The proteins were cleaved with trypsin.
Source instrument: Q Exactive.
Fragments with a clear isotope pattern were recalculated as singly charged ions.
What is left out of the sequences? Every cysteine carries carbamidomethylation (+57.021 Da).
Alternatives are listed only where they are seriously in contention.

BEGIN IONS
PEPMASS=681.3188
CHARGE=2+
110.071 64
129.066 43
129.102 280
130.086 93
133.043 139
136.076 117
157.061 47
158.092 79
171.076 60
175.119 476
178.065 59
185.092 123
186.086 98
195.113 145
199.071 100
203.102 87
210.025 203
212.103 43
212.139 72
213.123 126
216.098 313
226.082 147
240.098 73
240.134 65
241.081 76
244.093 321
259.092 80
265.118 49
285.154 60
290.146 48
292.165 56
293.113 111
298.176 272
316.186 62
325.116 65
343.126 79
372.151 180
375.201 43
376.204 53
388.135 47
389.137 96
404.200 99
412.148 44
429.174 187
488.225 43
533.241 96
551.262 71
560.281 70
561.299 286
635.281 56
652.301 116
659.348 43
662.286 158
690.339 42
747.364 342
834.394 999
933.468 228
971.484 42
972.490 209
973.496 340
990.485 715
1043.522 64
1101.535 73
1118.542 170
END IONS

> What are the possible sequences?
  NEQGVSGEGTLDR: 99%

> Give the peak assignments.
834.39 is y8, 990.49 is y10, 175.12 is y1, 747.36 is y7, 244.09 is b2, 216.10 is a2, 561.30 is y5, 933.47 is y9, 429.17 is b4, 372.15 is b3, 1118.54 is y11, 226.08 is b2-H2O, 186.09 is internal-QG, 158.09 is y1-NH3, 551.26 is y11-NH3++, 285.15 is internal-QGV, 290.15 is y2, 412.15 is b4-NH3, 690.34 is y6